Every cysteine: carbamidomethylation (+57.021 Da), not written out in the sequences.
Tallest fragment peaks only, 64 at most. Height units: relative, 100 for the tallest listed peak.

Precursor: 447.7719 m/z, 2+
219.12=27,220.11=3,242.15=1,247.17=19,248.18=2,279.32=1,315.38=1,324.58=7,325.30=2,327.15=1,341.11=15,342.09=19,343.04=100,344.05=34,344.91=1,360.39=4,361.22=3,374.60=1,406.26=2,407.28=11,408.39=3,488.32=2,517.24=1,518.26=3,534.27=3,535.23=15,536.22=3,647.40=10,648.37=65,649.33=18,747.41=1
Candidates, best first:
1) FVIQGAGAK[Label:2H(4)] - 0.99
Formula: C41H63[2H]4N11O11
Theoretical neutral mass: 893.5273 Da
Intensity explained: 52%
Bonds covered: 3 of 8
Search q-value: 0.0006
Protein match: Stalled ribosome sensor GCN1 (GCN1, Q92616)
Position in protein: 2410-2418
Organism: Homo sapiens
Order taken from the database: F1-V2, G5-K9
Explained peaks: 407.28: y5 | 535.23: y6 | 648.37: y7 | 324.58: y7(2+) | 247.17: b2 | 360.39: b3 | 488.32: b4 | 518.26: y6-17 | 342.09: b3-18 | 219.12: a2 | 408.39: y5 iso1 | 536.22: y6 iso1 | 649.33: y7 iso1

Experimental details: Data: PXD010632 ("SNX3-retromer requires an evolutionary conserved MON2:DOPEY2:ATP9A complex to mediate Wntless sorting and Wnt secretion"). The sample originates from Homo sapiens. Conditions of this sample: strain: RPE-1; material: cell lysate; extract: GFP nanotrap immunoprecipitation; silac channels: GFP (light), GFP-SNX3 (medium), GFP-SNX12 (heavy). The sample was digested using trypsin. MS/MS on LTQ Orbitrap Velos, fragmentation by CID. The fragment scans are low resolution (about ±0.5 m/z).